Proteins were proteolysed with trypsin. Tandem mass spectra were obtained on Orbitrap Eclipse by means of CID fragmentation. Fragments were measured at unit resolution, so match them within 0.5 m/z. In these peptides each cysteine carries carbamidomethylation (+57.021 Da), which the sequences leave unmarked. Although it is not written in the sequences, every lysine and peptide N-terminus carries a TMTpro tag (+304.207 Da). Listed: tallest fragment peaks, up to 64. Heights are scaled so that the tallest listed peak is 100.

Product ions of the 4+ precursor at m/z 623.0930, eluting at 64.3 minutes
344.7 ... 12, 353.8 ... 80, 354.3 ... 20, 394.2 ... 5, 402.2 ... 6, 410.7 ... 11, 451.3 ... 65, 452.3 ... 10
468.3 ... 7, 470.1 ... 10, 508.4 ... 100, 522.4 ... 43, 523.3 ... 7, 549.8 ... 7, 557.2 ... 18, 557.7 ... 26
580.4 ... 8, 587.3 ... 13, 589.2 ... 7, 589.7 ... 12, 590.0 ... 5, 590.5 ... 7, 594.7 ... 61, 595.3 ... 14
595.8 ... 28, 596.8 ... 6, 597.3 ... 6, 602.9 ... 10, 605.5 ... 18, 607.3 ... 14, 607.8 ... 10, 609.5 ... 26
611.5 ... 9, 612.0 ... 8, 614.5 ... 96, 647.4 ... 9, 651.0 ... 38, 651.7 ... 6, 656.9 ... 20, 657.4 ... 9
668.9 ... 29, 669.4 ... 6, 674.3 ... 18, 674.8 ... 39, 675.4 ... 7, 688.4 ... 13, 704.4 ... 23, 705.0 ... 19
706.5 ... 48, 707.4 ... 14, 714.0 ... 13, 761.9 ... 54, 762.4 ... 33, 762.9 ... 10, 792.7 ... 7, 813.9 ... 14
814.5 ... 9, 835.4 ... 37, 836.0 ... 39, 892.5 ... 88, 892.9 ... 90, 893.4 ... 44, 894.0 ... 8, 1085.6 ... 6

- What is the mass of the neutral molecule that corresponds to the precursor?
  It comes to 2488.343 Da, via (m/z − 1.00728) × 4.

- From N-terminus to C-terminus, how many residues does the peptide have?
  Peptide length = 14 residues.

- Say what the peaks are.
  451.3: y1 +K, 522.4: y2 +A, 609.5: y3 +S, 706.5: y4 +P, 353.8: y4^2+, 674.8: y13^3+, 468.3: b1 +Y, 587.3: b5^2+, 704.4: b7^2+ +YA, 761.9: b8^2+ +D, 835.4: b9^2+ +F, 892.9: b10^2+ +N, 688.4: y4-H2O, 668.9: b6^2+ or y13-H2O^3+, 452.3: y1 isotope, 523.3: y2 isotope, 707.4: y4 isotope

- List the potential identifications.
  #1 YTGKDYADFNPSAK [0.99]

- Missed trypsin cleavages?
  n = 1; after K4.

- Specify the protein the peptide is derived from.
  Putative oxidoreductase (KY5_3731c, A0A291QAM4), residues 102 to 115.

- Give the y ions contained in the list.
  y1, y2, y3, y4 and y13.

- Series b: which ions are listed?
  b1, b5, b7, b8, b9 and b10.